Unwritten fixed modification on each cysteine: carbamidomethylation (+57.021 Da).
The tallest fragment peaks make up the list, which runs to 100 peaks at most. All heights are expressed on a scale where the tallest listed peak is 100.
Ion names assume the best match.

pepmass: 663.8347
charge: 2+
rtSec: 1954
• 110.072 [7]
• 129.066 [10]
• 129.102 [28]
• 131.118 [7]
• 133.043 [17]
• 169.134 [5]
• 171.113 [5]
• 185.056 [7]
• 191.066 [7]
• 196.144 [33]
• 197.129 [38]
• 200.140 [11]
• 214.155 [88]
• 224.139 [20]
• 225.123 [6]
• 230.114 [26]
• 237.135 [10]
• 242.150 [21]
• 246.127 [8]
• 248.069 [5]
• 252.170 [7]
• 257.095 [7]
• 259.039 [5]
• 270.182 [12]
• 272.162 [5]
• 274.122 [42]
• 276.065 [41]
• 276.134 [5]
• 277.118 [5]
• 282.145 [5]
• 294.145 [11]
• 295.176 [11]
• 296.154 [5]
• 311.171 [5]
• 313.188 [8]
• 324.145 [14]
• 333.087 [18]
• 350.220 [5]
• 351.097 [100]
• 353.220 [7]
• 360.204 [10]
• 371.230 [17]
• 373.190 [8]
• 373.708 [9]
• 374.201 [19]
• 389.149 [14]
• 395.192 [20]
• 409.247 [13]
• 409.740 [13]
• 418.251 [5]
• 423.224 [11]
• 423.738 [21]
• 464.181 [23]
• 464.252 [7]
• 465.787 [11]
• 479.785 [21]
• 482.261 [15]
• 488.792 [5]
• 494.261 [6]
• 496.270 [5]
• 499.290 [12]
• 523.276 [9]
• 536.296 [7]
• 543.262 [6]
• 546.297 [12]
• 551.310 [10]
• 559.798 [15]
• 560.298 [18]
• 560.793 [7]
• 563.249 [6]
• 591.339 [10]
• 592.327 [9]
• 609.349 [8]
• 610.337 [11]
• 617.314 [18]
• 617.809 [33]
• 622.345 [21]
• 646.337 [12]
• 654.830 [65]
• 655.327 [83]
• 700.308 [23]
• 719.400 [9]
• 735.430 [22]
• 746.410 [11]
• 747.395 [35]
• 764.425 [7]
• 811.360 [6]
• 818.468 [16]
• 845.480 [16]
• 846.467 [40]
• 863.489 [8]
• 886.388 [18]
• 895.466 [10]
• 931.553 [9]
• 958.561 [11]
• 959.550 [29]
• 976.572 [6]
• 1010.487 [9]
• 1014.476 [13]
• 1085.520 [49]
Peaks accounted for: 351.10: y3, 214.16: a2, 655.33: precursor-NH3++, 654.83: precursor-H2O++, 1085.52: y9, 274.12: int LC, 276.07: int CD, 846.47: b7-NH3, 747.40: b6-NH3, 617.81: b10-NH3++, 959.55: b8-NH3, 464.18: y4, 700.31: y6, 479.79: b8-H2O++, 242.15: b2, 423.74: b7-NH3++, 224.14: b2-H2O, 374.20: b6-NH3++, 886.39: y7, 333.09: y3-H2O, 617.31: b10-H2O++, 560.30: b9-H2O++ 13C, 133.04: immonium C(cam), 845.48: b7-H2O, 559.80: b9-H2O++, 324.15: int WH, 389.15: int LCD, 1014.48: y8, 610.34: b5-NH3, 200.14: int AK, 958.56: b8-H2O, 295.18: b3-H2O, 746.41: b6-H2O, 551.31: int KWHV, 237.14: int HV, 523.28: int AKWH, 373.71: b6-H2O++, 246.13: int LC-CO, 609.35: b5-H2O, 313.19: b3, 863.49: b7, 373.19: int VLC, 191.07: y2, 764.43: b6, 536.30: int WHVL, 110.07: immonium H, 225.12: b2-NH3, 563.25: y5, 976.57: b8, 543.26: y9++, 488.79: b8++, 350.22: int HVL, 248.07: int CD-CO
ID: QIAKWHVLCDG (firm, 99%)
Modified residues: only the fixed ones
Molecular formula: C59H91N17O16S
Monoisotopic mass: 1325.6550 Da
Precursor error: -0.1 ppm
Share of listed intensity explained: 68%
Neutral mass: 1325.655 Da

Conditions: Experimental condition: run type: standard. Which fragmentation method? HCD. Source: synthetic peptides.